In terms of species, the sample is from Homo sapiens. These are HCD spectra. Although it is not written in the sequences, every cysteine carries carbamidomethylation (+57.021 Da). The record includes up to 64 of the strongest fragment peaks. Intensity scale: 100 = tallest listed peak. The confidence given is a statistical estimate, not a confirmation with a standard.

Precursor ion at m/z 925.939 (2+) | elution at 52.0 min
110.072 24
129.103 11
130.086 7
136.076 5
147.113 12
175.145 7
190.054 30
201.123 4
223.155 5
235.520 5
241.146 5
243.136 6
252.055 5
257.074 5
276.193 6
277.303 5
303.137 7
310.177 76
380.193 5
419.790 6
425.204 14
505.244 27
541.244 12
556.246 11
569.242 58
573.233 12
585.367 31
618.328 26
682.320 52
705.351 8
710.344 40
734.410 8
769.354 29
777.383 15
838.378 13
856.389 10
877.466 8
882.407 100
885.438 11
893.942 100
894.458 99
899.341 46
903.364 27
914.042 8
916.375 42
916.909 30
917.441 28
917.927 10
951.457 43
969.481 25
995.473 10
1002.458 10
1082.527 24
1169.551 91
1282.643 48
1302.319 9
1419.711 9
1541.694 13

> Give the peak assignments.
147.113 = y1 +K | 310.177 = y2 +Y | 425.204 = y3 +D | 556.246 = y4 +M | 882.407 = y7 +PTQ | 995.473 = y8 +L | 1082.527 = y9 +S | 1169.551 = y10 +S | 1282.643 = y11 +L | 1419.711 = y12 +H | 710.344 = y12^2 | 190.054 = b1 +[+42.0106]-M[+15.9949] | 303.137 = b2 +L | 569.242 = b4 +EH | 682.320 = b5 +L | 769.354 = b6 +S | 856.389 = b7 +S | 969.481 = b8 +L | 1541.694 = b13 | 129.103 = y1-H2O | 130.086 = y1-NH3 | 505.244 = b4-CH4SO | 618.328 = b5-CH4SO | 838.378 = b7-H2O | 951.457 = b8-H2O | 541.244 = a4 | 893.942 = precursor-CH4SO^2 | 917.441 = precursor-NH3^2 | 201.123 = int(LS) | 243.136 = int(LE) | 380.193 = int(LEH) | 573.233 = int(PTQMD) | 110.072 = imm H | 136.076 = imm Y

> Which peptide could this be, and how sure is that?
[+42.0106]-M[+15.9949]LEHLSSLPTQMDYK
Conf.: 0.99

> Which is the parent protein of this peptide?
Signal peptidase complex subunit 1 (SPCS1, Q9Y6A9), residues 68 to 82.